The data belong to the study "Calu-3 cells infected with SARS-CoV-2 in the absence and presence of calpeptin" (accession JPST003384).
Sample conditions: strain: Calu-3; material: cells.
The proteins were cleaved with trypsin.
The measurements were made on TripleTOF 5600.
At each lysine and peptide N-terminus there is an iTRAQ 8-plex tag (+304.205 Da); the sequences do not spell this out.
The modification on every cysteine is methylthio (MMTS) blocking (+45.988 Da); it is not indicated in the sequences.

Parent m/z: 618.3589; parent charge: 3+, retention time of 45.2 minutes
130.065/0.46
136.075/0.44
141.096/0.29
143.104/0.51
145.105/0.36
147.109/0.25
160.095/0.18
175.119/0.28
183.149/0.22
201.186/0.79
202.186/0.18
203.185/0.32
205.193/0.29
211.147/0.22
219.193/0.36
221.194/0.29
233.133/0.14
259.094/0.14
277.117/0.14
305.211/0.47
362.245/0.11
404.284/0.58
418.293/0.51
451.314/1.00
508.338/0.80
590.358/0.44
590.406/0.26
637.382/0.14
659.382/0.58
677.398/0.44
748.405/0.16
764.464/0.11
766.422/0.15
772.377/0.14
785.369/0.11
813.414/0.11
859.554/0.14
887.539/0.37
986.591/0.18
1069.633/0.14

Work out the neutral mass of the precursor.
1852.055 Da. Working: subtract the proton mass 1.00728 from the m/z, then multiply by 3.

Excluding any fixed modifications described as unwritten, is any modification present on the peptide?
No, none to report.

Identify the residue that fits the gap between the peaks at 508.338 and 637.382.
The gap amounts to 129.044; the matching residue is glutamate (E) at residue mass 129.043.

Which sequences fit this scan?
VWSPLVTEEGK (almost certain, 99%)

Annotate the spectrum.
451.314 [y1]; 508.338 [y2]; 637.382 [y3]; 766.422 [y4]; 404.284 [b1]; 590.358 [b2]; 677.398 [b3]; 887.539 [b5]; 986.591 [b6]; 748.405 [y4-H2O]; 659.382 [b3-H2O]; 1069.633 [b7-H2O]; 305.211 [whole tag]

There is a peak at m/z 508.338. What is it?
Peak at m/z 508.338, assigned y2: the last 2 residues (GK), charge 1+.

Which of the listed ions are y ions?
y1, y2, y3 and y4.

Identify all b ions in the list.
b1, b2, b3, b5 and b6.

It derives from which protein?
PDZ and LIM domain protein 1 (PDLIM1, O00151), residues 88 to 98.